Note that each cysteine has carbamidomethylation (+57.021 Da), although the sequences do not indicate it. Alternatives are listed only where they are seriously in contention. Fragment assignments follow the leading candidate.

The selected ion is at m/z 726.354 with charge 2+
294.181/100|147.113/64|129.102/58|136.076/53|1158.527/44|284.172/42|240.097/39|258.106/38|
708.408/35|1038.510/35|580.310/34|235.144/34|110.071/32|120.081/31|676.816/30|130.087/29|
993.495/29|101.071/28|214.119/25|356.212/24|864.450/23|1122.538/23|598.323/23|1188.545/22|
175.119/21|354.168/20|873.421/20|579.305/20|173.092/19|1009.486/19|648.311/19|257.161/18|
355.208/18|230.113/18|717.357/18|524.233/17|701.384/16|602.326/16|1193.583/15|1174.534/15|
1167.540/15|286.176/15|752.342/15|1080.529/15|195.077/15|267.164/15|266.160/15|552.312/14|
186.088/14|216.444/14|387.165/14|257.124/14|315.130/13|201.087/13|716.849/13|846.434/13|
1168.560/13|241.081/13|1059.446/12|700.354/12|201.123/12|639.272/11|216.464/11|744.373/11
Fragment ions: y(1) +K at 147.113 | y(2) +F at 294.181 | y(4) +DD at 524.233 | y(5) +D at 639.272 | y(6) +L at 752.342 | y(9) +GTK at 1038.510 | y(10) +E at 1167.540 | y(12)^2+ +GA at 648.311 | y(13)^2+ +G at 676.816 | b(3) +VGG at 214.119 | b(8) at 700.354 | b(12) at 1158.527 | y(1)-NH3 at 130.087 | a(2) at 129.102 | precursor-H2O^2+ at 717.357 | internal GGA at 186.088 | internal GAE-H2O at 240.097 | internal GAE at 258.106 | internal GGAE at 315.130 | immonium F at 120.081
Peptide: VGGAEGTKLDDDFK
Posterior probability: 0.99
Alternatives: -
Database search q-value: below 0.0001 | Precursor neutral mass: 1450.693 Da | Stretches of unproven order: G6-K8

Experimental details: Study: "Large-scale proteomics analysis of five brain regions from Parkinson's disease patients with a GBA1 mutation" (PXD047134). Sample organism: Homo sapiens. Sample details: material: brain tissue; clinical group: idiopathic Parkinson's disease. Protein cleavage by trypsin. The spectra come from Q Exactive HF, and fragmentation was by HCD.